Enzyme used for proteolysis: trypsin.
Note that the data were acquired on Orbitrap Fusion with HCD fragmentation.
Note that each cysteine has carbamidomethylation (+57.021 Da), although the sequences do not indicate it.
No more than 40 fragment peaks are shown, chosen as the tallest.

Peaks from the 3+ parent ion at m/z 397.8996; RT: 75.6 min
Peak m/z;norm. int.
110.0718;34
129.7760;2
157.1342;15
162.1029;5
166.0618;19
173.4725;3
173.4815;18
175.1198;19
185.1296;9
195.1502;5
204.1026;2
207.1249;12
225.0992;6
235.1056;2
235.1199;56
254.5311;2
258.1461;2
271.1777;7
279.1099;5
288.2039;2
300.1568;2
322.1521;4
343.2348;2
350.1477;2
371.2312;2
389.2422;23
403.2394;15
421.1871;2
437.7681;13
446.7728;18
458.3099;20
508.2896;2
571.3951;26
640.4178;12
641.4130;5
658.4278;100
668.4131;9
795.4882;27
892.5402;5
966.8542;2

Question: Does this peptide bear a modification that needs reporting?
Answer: None to report.

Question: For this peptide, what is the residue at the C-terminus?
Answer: Arginine (R)

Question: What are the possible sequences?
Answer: LADPHSLGLIR - near certain, 99%

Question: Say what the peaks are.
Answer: 175.1198 is y1; 288.2039 is y2; 458.3099 is y4; 571.3951 is y5; 658.4278 is y6; 795.4882 is y7; 892.5402 is y8; 446.7728 is y8(2+); 185.1296 is b2; 300.1568 is b3; 271.1777 is y2-NH3; 640.4178 is y6-H2O; 389.2422 is y7-H2O(2+); 437.7681 is y8-H2O(2+); 157.1342 is a2; 207.1249 is internal-PH-CO; 225.0992 is internal-HS; 235.1199 is internal-PH; 258.1461 is internal-SLG; 322.1521 is internal-PHS; 350.1477 is internal-DPH; 371.2312 is internal-SLGL; 421.1871 is internal-ADPH; 110.0718 is imm H

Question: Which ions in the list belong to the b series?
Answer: b2 and b3.

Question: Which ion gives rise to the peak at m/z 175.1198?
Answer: What appears at m/z 175.1198 is y1, namely the last residue (R), charge 1+.